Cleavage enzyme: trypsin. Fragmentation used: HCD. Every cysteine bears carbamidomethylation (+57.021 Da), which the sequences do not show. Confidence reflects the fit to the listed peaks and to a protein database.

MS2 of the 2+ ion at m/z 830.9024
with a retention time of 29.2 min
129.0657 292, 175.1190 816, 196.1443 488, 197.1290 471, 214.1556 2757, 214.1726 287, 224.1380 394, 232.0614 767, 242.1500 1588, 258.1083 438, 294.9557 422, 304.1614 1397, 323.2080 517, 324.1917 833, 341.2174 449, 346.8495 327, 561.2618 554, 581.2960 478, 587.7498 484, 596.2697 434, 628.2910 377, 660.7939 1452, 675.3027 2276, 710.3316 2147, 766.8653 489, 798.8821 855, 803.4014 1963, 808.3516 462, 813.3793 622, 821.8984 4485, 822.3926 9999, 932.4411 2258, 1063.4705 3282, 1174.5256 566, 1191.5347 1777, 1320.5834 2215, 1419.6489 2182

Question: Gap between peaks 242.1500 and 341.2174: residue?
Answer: Peak-to-peak difference 99.0674; matches valine (V), residue mass 99.0684.

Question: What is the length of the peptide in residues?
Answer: Its length is 13 residues.

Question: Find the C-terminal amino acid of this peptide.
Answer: Residue: arginine (R).

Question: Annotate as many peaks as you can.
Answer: 175.1190 = y1; 214.1556 = a2; 224.1380 = b2-H2O; 242.1500 = b2; 258.1083 = int(EQ); 304.1614 = y2; 323.2080 = b3-H2O; 324.1917 = b3-NH3; 341.2174 = b3; 561.2618 = y4; 581.2960 = b5-NH3; 596.2697 = y9(2+); 660.7939 = y10(2+); 675.3027 = y5; 710.3316 = y11(2+); 766.8653 = y12(2+); 803.4014 = y6; 821.8984 = prec-H2O(2+); 822.3926 = prec-NH3(2+); 932.4411 = y7; 1063.4705 = y8; 1174.5256 = y9-NH3; 1191.5347 = y9; 1320.5834 = y10; 1419.6489 = y11

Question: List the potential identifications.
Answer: QIVEQMEKNQEER (0.99)

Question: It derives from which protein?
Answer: Cilia- and flagella-associated protein 45 (CFAP45, Q9UL16), residues 260 to 272.

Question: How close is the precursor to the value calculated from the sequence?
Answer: The calculated m/z comes out at 830.9016, for an error of +1.0 ppm.

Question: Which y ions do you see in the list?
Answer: y1, y2, y4, y5, y6, y7, y8, y9, y10, y11 and y12.